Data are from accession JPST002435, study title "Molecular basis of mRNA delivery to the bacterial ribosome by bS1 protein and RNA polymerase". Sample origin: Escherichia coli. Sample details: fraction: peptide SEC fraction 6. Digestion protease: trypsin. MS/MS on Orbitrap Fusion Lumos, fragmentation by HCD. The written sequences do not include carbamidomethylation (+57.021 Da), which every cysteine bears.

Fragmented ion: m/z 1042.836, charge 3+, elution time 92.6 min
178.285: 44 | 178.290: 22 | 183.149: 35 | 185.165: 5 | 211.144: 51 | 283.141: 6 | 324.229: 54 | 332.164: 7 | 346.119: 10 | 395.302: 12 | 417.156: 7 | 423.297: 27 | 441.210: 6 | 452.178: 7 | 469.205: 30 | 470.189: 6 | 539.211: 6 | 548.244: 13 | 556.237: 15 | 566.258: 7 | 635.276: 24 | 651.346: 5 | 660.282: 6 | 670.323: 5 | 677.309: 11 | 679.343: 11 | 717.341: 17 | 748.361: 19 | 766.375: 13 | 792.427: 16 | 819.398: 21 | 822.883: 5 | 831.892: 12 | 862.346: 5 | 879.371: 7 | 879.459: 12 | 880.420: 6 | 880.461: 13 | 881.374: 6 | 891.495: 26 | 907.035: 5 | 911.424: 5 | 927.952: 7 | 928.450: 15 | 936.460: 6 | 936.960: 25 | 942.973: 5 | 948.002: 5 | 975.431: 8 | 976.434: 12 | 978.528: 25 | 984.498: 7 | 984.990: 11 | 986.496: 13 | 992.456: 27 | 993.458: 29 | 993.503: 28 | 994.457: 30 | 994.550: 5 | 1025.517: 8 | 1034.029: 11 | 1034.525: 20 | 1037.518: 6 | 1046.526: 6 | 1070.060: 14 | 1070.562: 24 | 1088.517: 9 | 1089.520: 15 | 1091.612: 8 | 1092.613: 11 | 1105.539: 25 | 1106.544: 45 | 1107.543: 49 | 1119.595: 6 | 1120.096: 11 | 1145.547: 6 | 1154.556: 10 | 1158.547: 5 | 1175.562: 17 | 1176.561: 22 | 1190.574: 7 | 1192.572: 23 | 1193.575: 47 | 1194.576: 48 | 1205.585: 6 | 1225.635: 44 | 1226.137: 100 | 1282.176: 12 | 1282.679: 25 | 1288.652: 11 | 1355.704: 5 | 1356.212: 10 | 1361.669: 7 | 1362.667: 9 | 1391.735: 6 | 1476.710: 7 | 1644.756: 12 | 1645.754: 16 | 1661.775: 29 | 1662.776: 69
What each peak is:
mz,ion
185.165,a2
548.244,y5
635.276,y6
717.341,b6
748.361,y7
819.398,y8
1046.526,y10
1158.547,y11-NH3
1175.562,y11
1176.561,y11+i
1205.585,y22(2+)
1288.652,y12
Interpretation: LVSCAWPGNDFELYSVIENLALSSDNGR, probability 90%
Explained intensity: 10%
Bonds covered: 8 of 27
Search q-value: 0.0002
Source protein: PTS-dependent dihydroxyacetone kinase operon regulatory protein (dhaR, P76016)
Protein positions: 531-558
Protein's organism: Escherichia coli
Residues whose order the peaks leave open: L1-W6, P7-V16, N19-L20, S24-R28